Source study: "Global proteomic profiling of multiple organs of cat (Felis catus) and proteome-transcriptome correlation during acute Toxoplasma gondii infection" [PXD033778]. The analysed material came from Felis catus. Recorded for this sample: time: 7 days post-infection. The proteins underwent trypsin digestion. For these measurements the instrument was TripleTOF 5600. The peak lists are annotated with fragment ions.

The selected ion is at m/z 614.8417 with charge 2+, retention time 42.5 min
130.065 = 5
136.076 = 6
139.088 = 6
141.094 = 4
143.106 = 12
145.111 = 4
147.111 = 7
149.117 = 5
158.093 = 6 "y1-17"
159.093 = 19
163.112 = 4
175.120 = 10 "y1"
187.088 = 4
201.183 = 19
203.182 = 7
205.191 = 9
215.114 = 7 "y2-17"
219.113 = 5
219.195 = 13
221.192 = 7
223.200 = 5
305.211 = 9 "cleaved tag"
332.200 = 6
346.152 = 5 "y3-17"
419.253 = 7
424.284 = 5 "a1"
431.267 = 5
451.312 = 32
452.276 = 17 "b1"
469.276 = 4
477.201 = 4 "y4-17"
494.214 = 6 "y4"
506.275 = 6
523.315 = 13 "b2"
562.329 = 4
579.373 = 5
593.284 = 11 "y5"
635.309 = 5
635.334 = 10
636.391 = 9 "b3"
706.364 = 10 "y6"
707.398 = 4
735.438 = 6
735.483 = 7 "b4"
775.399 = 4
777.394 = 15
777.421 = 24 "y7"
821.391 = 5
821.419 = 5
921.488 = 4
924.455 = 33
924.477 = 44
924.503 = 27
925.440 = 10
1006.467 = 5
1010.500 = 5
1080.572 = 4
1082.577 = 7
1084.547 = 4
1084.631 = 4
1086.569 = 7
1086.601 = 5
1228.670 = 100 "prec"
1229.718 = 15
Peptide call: [iTRAQ8plex]-FAIVMMGR
Certainty: 0.99
Alternative assignments: none
Calculated mass: 1227.6775 Da | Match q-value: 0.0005 | From protein: Ubiquitin carboxyl-terminal hydrolase 7 (USP7, A0ABI7WNU8) | Species: Felis catus | Measured neutral mass: 1227.669 Da | Residues whose order the peaks leave open: M5-G7